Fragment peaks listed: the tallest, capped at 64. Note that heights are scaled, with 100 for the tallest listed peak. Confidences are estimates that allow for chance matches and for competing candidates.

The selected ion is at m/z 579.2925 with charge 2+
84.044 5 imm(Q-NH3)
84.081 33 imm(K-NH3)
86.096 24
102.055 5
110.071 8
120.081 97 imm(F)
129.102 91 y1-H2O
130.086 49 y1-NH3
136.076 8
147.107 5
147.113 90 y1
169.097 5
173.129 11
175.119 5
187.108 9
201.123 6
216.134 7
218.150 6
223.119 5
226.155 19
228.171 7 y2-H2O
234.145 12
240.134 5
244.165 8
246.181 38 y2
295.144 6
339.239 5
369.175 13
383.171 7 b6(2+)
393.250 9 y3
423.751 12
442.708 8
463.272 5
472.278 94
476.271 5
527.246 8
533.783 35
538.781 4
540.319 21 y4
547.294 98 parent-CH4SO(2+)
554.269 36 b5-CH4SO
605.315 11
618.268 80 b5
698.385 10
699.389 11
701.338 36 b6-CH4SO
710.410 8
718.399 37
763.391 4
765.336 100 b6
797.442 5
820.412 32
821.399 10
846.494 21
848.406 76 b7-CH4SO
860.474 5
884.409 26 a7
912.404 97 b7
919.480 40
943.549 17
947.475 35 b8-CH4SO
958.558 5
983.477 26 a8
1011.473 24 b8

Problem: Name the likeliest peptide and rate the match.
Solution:
- M(+15.99)RQADFFVK (confidence 99%)

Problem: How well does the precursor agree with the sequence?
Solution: The theoretical value, m/z 579.2922, yields a relative error of +0.5 ppm.

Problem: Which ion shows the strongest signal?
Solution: The peak at m/z 765.336 belongs to b6, i.e. the first 6 residues (MRQADF), charge 1+.

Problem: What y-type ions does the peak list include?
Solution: y1, y2, y3 and y4.

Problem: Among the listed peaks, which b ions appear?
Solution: b5, b6, b7 and b8.